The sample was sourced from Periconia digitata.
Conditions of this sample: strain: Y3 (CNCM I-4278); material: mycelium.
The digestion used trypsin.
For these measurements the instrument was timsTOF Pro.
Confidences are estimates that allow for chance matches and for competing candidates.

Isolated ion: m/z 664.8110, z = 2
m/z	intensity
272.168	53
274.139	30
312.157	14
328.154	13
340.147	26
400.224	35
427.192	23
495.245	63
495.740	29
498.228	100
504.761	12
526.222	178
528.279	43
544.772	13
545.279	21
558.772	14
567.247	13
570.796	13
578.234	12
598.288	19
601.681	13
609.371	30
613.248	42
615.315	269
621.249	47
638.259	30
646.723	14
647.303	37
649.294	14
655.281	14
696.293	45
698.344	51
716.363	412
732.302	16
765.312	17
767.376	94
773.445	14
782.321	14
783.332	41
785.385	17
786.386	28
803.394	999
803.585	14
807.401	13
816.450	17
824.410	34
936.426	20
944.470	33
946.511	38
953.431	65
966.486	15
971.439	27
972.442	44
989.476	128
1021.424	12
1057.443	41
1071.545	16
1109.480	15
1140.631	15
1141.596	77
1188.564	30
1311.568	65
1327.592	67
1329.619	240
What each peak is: 272.168 y2 +PR, 400.224 y3 +Q, 528.279 y4 +Q, 615.315 y5 +S, 716.363 y6 +T, 803.394 y7 +S, 989.476 y8 +W, 495.245 y8++, 544.772 y9++ +V, 340.147 b3 +[Gln->pyro-Glu]-QEV, 526.222 b4 +W, 613.248 b5 +S, 1057.443 b9, 598.288 y5-NH3, 698.344 y6-H2O, 785.385 y7-H2O, 972.442 y8-NH3, 696.293 b6-H2O, 783.332 b7-H2O, 312.157 a3, 498.228 a4
Assignment: [Gln->pyro-Glu]-QEVWSTSQQPR
Probability correct: 0.99
Other possibilities: nothing close
Monoisotopic mass: 1327.6157 Da
Error: -6.2 ppm
Backbone bonds with an ion: 8 of 10
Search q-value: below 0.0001
Taxon: Periconia digitata
Observed mass: 1327.607 Da